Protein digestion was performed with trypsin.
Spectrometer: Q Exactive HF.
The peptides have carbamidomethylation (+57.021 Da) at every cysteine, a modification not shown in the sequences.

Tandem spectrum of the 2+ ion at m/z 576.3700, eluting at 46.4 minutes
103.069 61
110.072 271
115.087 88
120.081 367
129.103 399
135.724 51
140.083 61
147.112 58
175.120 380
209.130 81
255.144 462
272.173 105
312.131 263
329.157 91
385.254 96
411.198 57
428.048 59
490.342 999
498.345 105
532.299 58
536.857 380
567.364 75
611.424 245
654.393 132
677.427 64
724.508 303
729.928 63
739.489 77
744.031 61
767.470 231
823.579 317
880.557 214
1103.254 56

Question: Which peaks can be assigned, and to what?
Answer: [(175.120, "y1"), (272.173, "y2"), (385.254, "y3"), (498.345, "y4"), (611.424, "y5"), (724.508, "y6"), (823.579, "y7"), (490.342, "y8(2+)"), (329.157, "b3"), (654.393, "b6"), (767.470, "b7"), (880.557, "b8"), (255.144, "y2-NH3"), (312.131, "b3-NH3"), (411.198, "b4-NH3"), (567.364, "parent-H2O(2+)")]

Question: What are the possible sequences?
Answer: {"GDRVILILPR": "90%"}